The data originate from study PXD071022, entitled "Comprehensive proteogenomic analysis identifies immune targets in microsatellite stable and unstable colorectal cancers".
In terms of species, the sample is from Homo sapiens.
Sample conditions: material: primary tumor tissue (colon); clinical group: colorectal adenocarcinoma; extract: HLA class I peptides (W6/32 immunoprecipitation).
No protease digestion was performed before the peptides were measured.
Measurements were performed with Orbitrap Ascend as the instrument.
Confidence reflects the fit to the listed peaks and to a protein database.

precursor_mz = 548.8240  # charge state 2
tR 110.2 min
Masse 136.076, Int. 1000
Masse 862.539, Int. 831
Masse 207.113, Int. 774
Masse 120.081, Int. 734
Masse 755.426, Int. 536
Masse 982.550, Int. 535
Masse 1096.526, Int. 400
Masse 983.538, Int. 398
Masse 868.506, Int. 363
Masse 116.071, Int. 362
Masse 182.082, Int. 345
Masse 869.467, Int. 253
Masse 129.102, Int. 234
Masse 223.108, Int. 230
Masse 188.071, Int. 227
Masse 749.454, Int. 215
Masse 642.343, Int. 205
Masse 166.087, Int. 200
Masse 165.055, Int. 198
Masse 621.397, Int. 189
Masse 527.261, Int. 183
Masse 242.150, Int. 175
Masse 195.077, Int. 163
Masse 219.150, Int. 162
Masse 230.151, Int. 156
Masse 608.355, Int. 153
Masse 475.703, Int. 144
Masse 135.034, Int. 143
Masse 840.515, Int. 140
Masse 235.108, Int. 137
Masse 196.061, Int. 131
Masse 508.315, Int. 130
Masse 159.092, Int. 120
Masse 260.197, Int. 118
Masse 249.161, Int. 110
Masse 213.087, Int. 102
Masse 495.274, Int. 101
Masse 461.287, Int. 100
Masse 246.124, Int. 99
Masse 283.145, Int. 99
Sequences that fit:
1. AYLQLFTKL (confidence 99%)
Molecular formula: C54H85N11O13
Explained intensity: 38%
Source protein: Phosphatidylinositol 3,4,5-trisphosphate-dependent Rac exchanger 1 protein (PREX1, Q8TCU6)
Residues: 1078-1086
Taxon: Homo sapiens
Measured neutral mass: 1095.633 Da
Order not fixed by the main ion series: A1-Y2, F6-T7, K8-L9
Fragment assignments:
120.081	imm F
136.076	imm Y
207.113	a(2)
235.108	b(2)
260.197	y(2)
508.315	y(4)
621.397	y(5)
749.454	y(6)
862.539	y(7)